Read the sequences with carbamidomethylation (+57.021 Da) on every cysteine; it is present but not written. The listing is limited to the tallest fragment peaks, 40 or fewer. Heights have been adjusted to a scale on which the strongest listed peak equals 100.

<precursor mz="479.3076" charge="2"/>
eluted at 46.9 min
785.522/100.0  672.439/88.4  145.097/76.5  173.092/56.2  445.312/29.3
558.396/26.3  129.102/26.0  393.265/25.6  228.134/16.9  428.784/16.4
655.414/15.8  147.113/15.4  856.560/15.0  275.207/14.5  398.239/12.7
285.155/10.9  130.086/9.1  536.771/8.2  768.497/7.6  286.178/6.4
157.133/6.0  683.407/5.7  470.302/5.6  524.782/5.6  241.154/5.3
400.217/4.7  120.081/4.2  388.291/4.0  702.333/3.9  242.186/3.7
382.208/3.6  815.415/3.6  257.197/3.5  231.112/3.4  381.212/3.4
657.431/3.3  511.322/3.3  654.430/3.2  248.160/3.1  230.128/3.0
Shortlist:
1. TAINLGLKK (confident)
Modified residues: none | Formula: C43H80N12O12 | Mass error: -1.3 ppm | Explained intensity: 91% | Bond coverage: 8 of 8 | Species: Homo sapiens | Residues the ladder does not order: none
Marked peaks: 147.113 [y1 +K], 275.207 [y2 +K], 388.291 [y3 +L], 445.312 [y4 +G], 558.396 [y5 +L], 672.439 [y6 +N], 785.522 [y7 +I], 393.265 [y7^2], 856.560 [y8 +A], 428.784 [y8^2], 173.092 [b2 +TA], 286.178 [b3 +I], 400.217 [b4 +N], 683.407 [b7 +LGL], 129.102 [y1-H2O], 130.086 [y1-NH3], 257.197 [y2-H2O], 655.414 [y6-NH3], 768.497 [y7-NH3], 382.208 [b4-H2O], 145.097 [a2], 470.302 [prec-H2O^2], 228.134 [int(IN)], 242.186 [int(LK)], 285.155 [int(NLG)], 398.239 [int(INLG)]

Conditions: Source organism: Homo sapiens. Fragmentation technique: HCD.